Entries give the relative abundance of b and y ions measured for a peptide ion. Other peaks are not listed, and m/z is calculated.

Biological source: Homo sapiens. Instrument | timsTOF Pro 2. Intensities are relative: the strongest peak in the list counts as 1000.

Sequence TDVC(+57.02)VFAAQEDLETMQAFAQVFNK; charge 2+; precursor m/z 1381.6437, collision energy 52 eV
add_peak(408.224, 478) y3
add_peak(476.181, 478) b4
add_peak(507.293, 543) y4
add_peak(575.249, 1000) b5
add_peak(706.388, 435) y6
add_peak(793.355, 261) b7
add_peak(853.457, 717) y7
add_peak(864.392, 935) b8
add_peak(992.451, 500) b9
add_peak(1052.552, 565) y9
add_peak(1413.683, 565) y12
add_peak(1579.694, 217) b14

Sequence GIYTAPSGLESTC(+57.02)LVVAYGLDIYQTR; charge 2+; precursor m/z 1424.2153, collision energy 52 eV
add_peak(435.224, 137) b4
add_peak(680.373, 151) y5
add_peak(795.400, 1000) y6
add_peak(965.505, 137) y8
add_peak(989.494, 589) b10
add_peak(1199.605, 192) y10
add_peak(1450.688, 137) b14
add_peak(1670.857, 343) y14

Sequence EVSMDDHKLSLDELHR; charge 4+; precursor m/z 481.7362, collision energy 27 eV
add_peak(312.178, 837) y2
add_peak(316.150, 612) b3
add_peak(391.711, 531) y6^2
add_peak(425.262, 1000) y3
add_peak(447.191, 245) b4
add_peak(554.305, 653) y4
add_peak(624.346, 959) y10^2
add_peak(669.331, 796) y5
add_peak(739.373, 510) y12^2
add_peak(782.416, 775) y6
add_peak(869.448, 469) y7
add_peak(982.532, 592) y8
add_peak(1110.627, 428) y9

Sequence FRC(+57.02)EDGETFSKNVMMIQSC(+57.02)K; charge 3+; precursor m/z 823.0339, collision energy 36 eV
add_peak(304.177, 676) b2
add_peak(307.143, 718) y2
add_peak(394.175, 831) y3
add_peak(522.234, 1000) y4
add_peak(555.759, 296) y9^2
add_peak(593.250, 789) b4
add_peak(619.806, 423) y10^2
add_peak(635.318, 549) y5
add_peak(663.322, 859) y11^2
add_peak(679.296, 944) b11^2
add_peak(708.277, 747) b5
add_peak(736.317, 690) b12^2
add_peak(766.359, 817) y6
add_peak(785.851, 310) b13^2
add_peak(787.380, 535) y13^2
add_peak(851.372, 676) b14^2
add_peak(880.412, 690) y15^2
add_peak(894.341, 338) b7
add_peak(897.399, 732) y7
add_peak(916.892, 873) b15^2
add_peak(973.434, 930) b16^2
add_peak(995.389, 282) b8
add_peak(996.468, 169) y8
add_peak(1037.463, 169) b17^2
add_peak(1110.510, 493) y9
add_peak(1142.457, 803) b9
add_peak(1160.513, 169) y19^2
add_peak(1229.489, 324) b10
add_peak(1238.605, 352) y10
add_peak(1325.637, 141) y11
add_peak(1357.584, 155) b11

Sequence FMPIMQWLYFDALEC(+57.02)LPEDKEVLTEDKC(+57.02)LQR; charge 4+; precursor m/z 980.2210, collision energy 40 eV
add_peak(279.116, 507) b2
add_peak(376.169, 448) b3
add_peak(410.211, 731) y6^2
add_peak(489.253, 313) b4
add_peak(525.256, 149) y8^2
add_peak(576.292, 567) y4
add_peak(620.294, 194) b5
add_peak(695.853, 313) y11^2
add_peak(704.387, 164) y5
add_peak(748.352, 149) b6
add_peak(930.462, 716) y15^2
add_peak(934.431, 612) b7
add_peak(948.457, 313) y7
add_peak(987.004, 149) y16^2
add_peak(1049.504, 149) y8
add_peak(1067.019, 657) y17^2
add_peak(1131.541, 1000) y18^2
add_peak(1188.083, 373) y19^2
add_peak(1223.601, 448) y20^2
add_peak(1261.657, 776) y10
add_peak(1281.115, 552) y21^2
add_peak(1354.649, 388) y22^2
add_peak(1492.723, 388) y24^2

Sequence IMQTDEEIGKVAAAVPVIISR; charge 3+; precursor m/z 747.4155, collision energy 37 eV
add_peak(245.132, 213) b2
add_peak(262.151, 161) y2
add_peak(342.724, 244) y6^2
add_peak(373.190, 122) b3
add_peak(375.235, 268) y3
add_peak(474.238, 39) b4
add_peak(488.319, 264) y4
add_peak(573.279, 94) b10^2
add_peak(587.388, 299) y5
add_peak(589.265, 185) b5
add_peak(612.395, 224) y12^2
add_peak(640.906, 193) y13^2
add_peak(658.332, 181) b12^2
add_peak(684.440, 1000) y6
add_peak(693.850, 87) b13^2
add_peak(697.448, 39) y14^2
add_peak(718.308, 291) b6
add_peak(729.369, 150) b14^2
add_peak(783.509, 47) y7
add_peak(826.491, 134) y16^2
add_peak(847.350, 193) b7
add_peak(854.546, 476) y8
add_peak(884.004, 98) y17^2
add_peak(925.583, 323) y9
add_peak(934.528, 201) y18^2
add_peak(960.434, 102) b8
add_peak(990.048, 205) b19^2
add_peak(996.620, 150) y10
add_peak(998.557, 94) y19^2
add_peak(1017.456, 126) b9
add_peak(1064.078, 177) y20^2
add_peak(1095.688, 138) y11
add_peak(1145.551, 39) b10
add_peak(1223.783, 102) y12
add_peak(1280.805, 83) y13
add_peak(1315.656, 98) b12
add_peak(1386.693, 110) b13
add_peak(1457.730, 51) b14

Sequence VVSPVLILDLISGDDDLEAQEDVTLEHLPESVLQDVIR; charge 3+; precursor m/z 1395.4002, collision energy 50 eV
add_peak(821.549, 344) b8
add_peak(1049.661, 812) b10
add_peak(1162.745, 344) b11
add_peak(1249.777, 750) b12
add_peak(1324.674, 1000) y23^2
add_peak(1468.212, 687) y26^2
add_peak(1511.728, 750) y27^2

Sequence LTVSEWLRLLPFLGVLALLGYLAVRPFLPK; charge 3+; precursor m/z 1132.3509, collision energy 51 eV
add_peak(244.166, 295) y2
add_peak(464.292, 154) y8^2
add_peak(601.371, 577) y5
add_peak(630.877, 551) y11^2
add_peak(654.887, 423) b11^2
add_peak(687.419, 346) y12^2
add_peak(716.361, 680) b6
add_peak(728.422, 551) b12^2
add_peak(757.472, 128) y6
add_peak(784.964, 513) b13^2
add_peak(813.474, 1000) b14^2
add_peak(856.540, 487) y7
add_peak(863.009, 321) b15^2
add_peak(927.577, 269) y8
add_peak(955.069, 910) b17^2
add_peak(1011.611, 885) b18^2
add_peak(1040.661, 154) y9
add_peak(1092.669, 128) y20^2
add_peak(1203.725, 500) y10
add_peak(1205.753, 474) y22^2
add_peak(1211.715, 372) b10
add_peak(1260.746, 513) y11
add_peak(1373.830, 141) y12
add_peak(1397.841, 680) b25^2
add_peak(1486.914, 308) y13
add_peak(1576.444, 308) b28^2
add_peak(1624.970, 308) b29^2

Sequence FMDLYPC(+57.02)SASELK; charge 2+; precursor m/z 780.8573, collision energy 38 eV
add_peak(260.197, 266) y2
add_peak(279.116, 202) b2
add_peak(394.143, 445) b3
add_peak(476.271, 165) y4
add_peak(507.227, 289) b4
add_peak(547.309, 293) y5
add_peak(634.341, 206) y6
add_peak(670.291, 50) b5
add_peak(767.343, 133) b6
add_peak(794.371, 229) y7
add_peak(891.424, 1000) y8
add_peak(1054.487, 665) y9
add_peak(1167.571, 50) y10
add_peak(1282.598, 197) y11
add_peak(1414.602, 64) b12

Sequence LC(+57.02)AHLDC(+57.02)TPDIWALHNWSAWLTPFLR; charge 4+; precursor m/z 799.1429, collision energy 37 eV
add_peak(266.666, 215) y4^2
add_peak(288.203, 185) y2
add_peak(355.668, 189) b6^2
add_peak(435.271, 112) y3
add_peak(435.683, 172) b7^2
add_peak(482.218, 43) b4
add_peak(532.324, 1000) y4
add_peak(595.302, 227) b5
add_peak(633.372, 897) y5
add_peak(648.789, 116) b11^2
add_peak(710.329, 227) b6
add_peak(746.456, 163) y6
add_peak(870.360, 133) b7
add_peak(902.419, 172) b15^2
add_peak(932.535, 103) y7
add_peak(949.497, 227) y15^2
add_peak(959.440, 133) b16^2
add_peak(971.407, 202) b8
add_peak(1003.572, 47) y8
add_peak(1052.480, 185) b17^2
add_peak(1063.552, 193) y17^2
add_peak(1090.604, 94) y9
add_peak(1095.996, 189) b18^2
add_peak(1112.078, 271) y18^2
add_peak(1131.515, 86) b19^2
add_peak(1183.487, 107) b10
add_peak(1224.554, 185) b20^2
add_peak(1281.096, 185) b21^2
add_peak(1296.571, 43) b11
add_peak(1640.870, 47) y13
add_peak(1666.772, 116) b14

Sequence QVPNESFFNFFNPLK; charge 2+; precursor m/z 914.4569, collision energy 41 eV
add_peak(228.134, 863) b2
add_peak(260.197, 471) y2
add_peak(325.187, 471) b3
add_peak(357.250, 863) y3
add_peak(471.293, 588) y4
add_peak(618.361, 647) y5
add_peak(655.305, 196) b6
add_peak(765.429, 471) y6
add_peak(802.373, 216) b7
add_peak(879.472, 961) y7
add_peak(1026.541, 667) y8
add_peak(1173.609, 824) y9
add_peak(1260.641, 1000) y10
add_peak(1503.727, 196) y12
add_peak(1600.779, 196) y13

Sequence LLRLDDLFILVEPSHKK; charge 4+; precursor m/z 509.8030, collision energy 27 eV
add_peak(412.735, 1000) y7^2
add_peak(596.352, 169) y5
add_peak(611.388, 521) b5
add_peak(725.394, 324) y6
add_peak(726.414, 155) b6
add_peak(839.499, 338) b7
add_peak(937.547, 310) y8
add_peak(986.567, 366) b8

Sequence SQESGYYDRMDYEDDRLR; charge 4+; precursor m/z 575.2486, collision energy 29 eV
add_peak(280.169, 1000) y4^2
add_peak(288.203, 199) y2
add_peak(345.140, 484) b3
add_peak(444.304, 68) y3
add_peak(483.736, 422) y7^2
add_peak(674.358, 180) y5
add_peak(684.820, 68) y10^2
add_peak(803.401, 68) y6
add_peak(823.865, 143) y12^2
add_peak(905.397, 168) y13^2

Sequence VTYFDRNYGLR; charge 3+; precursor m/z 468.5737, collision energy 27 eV
add_peak(389.720, 913) y6^2
add_peak(508.288, 141) y4
add_peak(520.767, 250) y8^2
add_peak(602.299, 1000) y9^2
add_peak(622.331, 304) y5
add_peak(652.823, 663) y10^2